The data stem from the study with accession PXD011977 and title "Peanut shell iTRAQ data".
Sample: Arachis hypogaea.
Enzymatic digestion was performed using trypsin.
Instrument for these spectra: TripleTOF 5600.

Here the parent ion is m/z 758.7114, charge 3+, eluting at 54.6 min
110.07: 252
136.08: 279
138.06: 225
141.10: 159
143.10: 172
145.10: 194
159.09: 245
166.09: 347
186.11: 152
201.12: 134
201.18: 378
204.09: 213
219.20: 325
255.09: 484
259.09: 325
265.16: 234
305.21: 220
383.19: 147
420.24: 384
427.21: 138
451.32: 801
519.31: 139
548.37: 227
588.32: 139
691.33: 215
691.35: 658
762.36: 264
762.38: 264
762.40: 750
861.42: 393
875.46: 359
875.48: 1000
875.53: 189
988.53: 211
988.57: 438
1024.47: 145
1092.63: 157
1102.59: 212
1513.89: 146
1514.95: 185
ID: (itraq8)-DVGDALLNSTAEEENFVF - 99%
Mods: an iTRAQ 8-plex tag on the N-terminus
Molecular formula: C93[13C]7H152N23[15N]O36
Theoretical neutral mass: 2273.1006 Da
Measured neutral mass: 2273.112 Da
Order taken from the database: G3-D4, S9-F16
Fragment annotation: y1 = 166.09; y2 = 265.16; b1 = 420.24; b2 = 519.31; b4 = 691.35; b5 = 762.40; b6 = 875.48; b7 = 988.57; b8 = 1102.59